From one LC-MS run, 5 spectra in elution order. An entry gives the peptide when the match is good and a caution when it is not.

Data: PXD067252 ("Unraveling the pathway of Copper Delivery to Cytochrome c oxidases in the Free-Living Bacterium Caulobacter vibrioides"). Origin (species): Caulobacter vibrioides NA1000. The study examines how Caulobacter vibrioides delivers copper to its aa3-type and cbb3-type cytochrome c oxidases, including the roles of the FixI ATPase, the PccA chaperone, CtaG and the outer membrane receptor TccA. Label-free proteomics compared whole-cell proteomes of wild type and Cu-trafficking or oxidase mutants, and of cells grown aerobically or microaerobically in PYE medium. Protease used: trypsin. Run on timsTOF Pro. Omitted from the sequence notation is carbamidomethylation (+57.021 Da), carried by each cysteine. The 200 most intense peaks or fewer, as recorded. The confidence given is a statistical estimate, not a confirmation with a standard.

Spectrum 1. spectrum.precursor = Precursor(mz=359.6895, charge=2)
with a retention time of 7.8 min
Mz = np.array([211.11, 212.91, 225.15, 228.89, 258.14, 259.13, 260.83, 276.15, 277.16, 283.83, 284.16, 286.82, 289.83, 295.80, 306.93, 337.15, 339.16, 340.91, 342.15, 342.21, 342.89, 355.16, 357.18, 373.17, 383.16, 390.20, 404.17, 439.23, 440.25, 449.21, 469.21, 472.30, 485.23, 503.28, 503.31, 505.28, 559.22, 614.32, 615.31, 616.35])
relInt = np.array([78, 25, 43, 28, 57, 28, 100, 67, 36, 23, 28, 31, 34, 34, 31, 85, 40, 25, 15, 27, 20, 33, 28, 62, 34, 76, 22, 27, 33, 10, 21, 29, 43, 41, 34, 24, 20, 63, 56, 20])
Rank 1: no reliable match

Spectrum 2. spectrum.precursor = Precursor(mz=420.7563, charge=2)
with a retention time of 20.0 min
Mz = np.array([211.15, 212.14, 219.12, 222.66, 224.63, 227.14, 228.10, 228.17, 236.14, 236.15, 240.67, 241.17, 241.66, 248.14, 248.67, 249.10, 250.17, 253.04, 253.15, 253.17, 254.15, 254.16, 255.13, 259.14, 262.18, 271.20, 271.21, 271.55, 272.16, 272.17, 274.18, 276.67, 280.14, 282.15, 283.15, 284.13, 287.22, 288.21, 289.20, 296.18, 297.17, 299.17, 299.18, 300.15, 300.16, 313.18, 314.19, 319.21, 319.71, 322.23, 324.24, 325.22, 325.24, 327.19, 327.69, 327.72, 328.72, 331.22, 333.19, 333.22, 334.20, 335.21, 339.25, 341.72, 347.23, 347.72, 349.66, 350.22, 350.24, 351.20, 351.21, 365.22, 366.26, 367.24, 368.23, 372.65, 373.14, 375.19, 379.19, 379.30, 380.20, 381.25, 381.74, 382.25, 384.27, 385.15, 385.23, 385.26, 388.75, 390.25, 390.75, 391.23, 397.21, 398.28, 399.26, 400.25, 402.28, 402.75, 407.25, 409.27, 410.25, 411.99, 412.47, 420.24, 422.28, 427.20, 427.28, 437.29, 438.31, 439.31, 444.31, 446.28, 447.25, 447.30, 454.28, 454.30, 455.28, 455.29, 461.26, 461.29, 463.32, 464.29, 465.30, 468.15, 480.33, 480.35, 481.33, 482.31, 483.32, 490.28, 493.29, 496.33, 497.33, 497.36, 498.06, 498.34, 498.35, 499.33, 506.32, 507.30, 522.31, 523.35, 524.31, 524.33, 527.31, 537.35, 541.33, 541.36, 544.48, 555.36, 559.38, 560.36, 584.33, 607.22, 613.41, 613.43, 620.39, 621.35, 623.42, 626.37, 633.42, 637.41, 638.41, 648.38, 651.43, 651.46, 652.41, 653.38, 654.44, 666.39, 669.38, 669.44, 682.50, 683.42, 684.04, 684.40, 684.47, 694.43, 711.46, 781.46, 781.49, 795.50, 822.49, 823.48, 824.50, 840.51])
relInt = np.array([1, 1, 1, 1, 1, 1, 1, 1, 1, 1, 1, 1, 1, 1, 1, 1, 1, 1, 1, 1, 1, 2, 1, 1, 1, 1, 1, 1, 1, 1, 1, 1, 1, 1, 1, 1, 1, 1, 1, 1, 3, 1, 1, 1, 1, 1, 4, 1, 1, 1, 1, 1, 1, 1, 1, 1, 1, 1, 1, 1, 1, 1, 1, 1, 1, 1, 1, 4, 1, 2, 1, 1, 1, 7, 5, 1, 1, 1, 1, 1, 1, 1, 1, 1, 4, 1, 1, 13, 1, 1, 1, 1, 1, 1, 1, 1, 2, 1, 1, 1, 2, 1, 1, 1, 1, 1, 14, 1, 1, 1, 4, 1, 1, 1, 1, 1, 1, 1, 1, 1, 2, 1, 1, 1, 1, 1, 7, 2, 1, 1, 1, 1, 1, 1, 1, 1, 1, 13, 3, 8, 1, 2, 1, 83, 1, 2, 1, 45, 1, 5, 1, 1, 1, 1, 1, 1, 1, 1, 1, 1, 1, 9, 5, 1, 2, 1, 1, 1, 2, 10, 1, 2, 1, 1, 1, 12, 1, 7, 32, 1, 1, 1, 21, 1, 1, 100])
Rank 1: EGLPLRR (probable)
Peaks accounted for: 331.22 = y2; 444.31 = y3; 541.36 = y4; 654.44 = y5; 327.72 = y5++; 711.46 = y6; 300.15 = b3; 397.21 = b4; 666.39 = b6; 314.19 = y2-NH3; 427.28 = y3-NH3; 523.35 = y4-H2O; 524.33 = y4-NH3; 637.41 = y5-NH3; 319.21 = y5-NH3++; 694.43 = y6-NH3; 282.15 = b3-H2O; 648.38 = b6-H2O; 272.16 = a3; 840.51 = precursor; 367.24 = internal-PLR; 381.25 = internal-GLPL; 480.33 = internal-LPLR; 319.71 = y5-NH3++ 13C; 638.41 = y5-NH3 13C

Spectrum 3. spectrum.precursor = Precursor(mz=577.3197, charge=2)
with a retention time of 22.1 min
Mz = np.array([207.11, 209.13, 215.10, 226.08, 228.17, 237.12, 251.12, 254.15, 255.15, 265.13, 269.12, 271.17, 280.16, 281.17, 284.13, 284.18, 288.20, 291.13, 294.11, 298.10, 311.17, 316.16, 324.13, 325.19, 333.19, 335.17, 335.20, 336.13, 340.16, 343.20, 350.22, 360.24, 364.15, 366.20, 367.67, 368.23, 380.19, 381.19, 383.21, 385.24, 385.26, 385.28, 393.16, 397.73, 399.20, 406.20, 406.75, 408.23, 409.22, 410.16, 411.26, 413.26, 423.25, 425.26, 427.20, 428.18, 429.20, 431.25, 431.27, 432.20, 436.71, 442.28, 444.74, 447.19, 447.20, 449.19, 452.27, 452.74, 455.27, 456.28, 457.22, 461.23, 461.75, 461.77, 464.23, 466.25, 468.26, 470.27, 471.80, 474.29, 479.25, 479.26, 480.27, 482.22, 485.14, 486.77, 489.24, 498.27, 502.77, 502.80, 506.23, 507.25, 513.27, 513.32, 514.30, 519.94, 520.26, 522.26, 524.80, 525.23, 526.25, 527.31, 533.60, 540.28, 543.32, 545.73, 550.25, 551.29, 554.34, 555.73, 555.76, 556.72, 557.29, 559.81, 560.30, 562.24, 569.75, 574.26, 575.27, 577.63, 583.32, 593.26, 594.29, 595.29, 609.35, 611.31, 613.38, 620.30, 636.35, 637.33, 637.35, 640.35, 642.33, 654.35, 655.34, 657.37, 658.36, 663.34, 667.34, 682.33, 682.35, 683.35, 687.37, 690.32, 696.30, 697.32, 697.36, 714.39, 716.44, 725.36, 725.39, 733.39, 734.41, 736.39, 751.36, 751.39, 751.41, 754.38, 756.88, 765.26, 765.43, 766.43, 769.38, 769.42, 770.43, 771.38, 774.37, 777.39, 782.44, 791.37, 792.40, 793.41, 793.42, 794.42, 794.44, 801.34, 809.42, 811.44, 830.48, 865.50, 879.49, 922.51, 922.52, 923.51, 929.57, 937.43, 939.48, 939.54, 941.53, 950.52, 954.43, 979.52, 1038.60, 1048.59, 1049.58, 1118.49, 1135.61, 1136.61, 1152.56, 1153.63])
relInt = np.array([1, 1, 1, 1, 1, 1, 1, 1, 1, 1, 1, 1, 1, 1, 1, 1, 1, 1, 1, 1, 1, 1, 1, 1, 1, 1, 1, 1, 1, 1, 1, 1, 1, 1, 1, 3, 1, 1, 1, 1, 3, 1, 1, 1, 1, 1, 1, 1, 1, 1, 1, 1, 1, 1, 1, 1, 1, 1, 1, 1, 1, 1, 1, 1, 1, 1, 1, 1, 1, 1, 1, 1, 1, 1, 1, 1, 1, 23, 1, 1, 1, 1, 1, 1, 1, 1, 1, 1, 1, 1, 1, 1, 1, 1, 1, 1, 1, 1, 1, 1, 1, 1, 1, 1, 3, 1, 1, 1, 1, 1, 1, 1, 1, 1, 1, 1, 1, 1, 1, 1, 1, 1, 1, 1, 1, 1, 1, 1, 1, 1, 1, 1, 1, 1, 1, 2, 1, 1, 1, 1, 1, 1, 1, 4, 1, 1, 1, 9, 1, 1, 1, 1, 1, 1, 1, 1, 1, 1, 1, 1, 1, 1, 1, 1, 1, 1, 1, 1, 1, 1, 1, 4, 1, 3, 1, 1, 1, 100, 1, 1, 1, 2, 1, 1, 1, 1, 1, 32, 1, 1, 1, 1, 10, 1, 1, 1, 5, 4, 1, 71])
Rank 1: not identified

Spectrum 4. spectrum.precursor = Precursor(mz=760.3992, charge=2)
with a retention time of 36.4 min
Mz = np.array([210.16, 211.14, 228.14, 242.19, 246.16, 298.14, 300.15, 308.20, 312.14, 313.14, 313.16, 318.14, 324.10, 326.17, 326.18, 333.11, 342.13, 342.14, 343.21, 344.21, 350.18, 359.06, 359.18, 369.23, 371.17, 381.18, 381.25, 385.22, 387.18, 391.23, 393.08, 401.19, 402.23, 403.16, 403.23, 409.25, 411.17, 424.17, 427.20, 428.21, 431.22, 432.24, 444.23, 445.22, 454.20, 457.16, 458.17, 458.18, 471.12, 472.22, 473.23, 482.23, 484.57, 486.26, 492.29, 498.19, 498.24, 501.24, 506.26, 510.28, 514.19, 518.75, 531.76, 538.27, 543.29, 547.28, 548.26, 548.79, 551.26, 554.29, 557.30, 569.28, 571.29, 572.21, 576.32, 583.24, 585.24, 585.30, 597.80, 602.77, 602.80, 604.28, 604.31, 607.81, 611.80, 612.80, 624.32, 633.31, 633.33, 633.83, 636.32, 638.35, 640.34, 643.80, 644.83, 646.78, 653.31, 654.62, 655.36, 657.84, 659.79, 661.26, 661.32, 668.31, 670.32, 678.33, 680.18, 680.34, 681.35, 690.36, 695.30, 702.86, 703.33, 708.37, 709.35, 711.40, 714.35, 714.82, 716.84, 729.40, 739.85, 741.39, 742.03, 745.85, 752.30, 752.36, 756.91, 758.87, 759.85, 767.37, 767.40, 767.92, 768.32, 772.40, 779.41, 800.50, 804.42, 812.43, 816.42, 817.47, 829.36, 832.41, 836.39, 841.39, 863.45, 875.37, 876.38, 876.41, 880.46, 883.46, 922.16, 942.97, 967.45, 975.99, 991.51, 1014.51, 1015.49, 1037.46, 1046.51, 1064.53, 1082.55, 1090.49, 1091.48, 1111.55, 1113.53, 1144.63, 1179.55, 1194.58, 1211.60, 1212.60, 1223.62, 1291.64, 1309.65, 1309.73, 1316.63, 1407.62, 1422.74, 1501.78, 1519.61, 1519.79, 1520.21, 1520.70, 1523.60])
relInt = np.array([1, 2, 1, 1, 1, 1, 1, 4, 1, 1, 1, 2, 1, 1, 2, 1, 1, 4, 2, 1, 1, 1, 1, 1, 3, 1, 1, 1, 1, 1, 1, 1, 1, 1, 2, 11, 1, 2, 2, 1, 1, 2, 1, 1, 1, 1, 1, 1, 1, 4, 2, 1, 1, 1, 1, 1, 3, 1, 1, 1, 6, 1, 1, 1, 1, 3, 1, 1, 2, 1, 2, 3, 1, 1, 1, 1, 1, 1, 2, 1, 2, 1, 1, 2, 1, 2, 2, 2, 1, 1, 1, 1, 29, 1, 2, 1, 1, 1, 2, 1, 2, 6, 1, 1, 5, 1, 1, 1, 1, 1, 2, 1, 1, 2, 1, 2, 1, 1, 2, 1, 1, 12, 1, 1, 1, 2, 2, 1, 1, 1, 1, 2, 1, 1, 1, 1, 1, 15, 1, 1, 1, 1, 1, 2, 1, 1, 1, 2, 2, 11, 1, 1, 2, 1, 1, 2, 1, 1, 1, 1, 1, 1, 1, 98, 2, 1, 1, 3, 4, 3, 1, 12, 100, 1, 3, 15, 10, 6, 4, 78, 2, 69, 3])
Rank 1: unassigned

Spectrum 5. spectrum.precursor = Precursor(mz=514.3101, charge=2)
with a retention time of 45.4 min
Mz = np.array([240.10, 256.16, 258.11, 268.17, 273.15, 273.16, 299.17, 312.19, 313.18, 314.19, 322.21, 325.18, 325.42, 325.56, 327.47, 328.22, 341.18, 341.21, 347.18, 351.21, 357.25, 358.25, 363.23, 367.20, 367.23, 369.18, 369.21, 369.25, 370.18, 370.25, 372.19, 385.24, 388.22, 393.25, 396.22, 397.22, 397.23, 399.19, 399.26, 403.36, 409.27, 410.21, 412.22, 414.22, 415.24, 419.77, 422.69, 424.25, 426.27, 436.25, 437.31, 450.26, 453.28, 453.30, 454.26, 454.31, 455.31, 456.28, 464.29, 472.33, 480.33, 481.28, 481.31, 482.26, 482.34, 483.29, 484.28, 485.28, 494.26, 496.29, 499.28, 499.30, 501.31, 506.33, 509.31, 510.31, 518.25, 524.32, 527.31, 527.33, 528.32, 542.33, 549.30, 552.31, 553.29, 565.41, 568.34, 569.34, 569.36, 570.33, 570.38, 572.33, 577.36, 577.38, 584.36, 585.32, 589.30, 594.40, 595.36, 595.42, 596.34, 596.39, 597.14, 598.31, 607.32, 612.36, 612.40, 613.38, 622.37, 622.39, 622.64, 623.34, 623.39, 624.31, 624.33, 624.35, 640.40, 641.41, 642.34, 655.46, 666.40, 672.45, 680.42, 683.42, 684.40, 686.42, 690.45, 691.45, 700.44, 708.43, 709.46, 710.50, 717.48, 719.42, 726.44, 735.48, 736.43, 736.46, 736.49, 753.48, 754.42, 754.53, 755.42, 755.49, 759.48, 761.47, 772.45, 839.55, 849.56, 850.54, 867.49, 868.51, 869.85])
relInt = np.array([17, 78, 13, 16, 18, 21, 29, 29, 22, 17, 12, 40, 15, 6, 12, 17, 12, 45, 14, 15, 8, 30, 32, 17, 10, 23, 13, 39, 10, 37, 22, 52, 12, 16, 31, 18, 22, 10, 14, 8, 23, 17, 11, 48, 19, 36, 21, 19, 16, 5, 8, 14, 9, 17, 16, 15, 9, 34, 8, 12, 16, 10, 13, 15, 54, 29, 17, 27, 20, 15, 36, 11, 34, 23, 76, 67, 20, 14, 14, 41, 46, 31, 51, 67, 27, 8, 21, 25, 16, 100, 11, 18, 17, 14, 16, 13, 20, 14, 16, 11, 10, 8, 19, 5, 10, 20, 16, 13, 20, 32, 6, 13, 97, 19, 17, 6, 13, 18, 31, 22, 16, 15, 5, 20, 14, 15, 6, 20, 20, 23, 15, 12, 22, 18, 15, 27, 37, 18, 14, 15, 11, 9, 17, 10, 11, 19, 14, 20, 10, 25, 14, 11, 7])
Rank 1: unassigned